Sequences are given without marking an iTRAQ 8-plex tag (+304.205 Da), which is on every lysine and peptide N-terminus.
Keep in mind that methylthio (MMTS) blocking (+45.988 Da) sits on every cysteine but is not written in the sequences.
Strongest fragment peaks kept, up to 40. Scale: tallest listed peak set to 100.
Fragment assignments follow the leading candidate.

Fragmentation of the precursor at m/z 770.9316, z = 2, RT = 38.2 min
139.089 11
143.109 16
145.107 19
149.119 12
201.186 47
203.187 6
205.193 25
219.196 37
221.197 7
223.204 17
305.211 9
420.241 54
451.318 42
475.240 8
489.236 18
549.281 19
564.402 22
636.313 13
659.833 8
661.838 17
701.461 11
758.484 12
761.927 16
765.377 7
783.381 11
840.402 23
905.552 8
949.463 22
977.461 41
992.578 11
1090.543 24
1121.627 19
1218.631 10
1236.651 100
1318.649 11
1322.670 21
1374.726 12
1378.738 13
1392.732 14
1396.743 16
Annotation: 305.21 (intact tag), 420.24 (b1+), 451.32 (y1+), 489.24 (b6++), 549.28 (b2+), 564.40 (y2+), 636.31 (b3+), 701.46 (y3+), 758.48 (y4+), 761.93 (parent-H2O++), 765.38 (b4-H2O+), 783.38 (b4+), 840.40 (b5+), 905.55 (y5+), 949.46 (a6+), 977.46 (b6+), 992.58 (y6+), 1090.54 (b7+), 1121.63 (y7+)
Proposed sequence: DESFGHLK
Confidence: 0.99
Other candidates: nothing close
PTMs: only the fixed ones | Calculated monoisotopic mass: 1539.8507 Da | Bond coverage: 7 of 7 | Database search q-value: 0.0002 | Source protein: Lipoxygenase (LLUT_LOCUS9770, A0AAV1WH76) | Position in protein: 265-272 | Measured neutral mass: 1539.849 Da

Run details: The study covers Lupinus albus and Lupinus mutabilis. Conditions of this sample: material: embryonic axes; time: 96 h in vitro culture; medium: Heller medium. The enzyme used for digestion was trypsin. These spectra were measured on Q Exactive.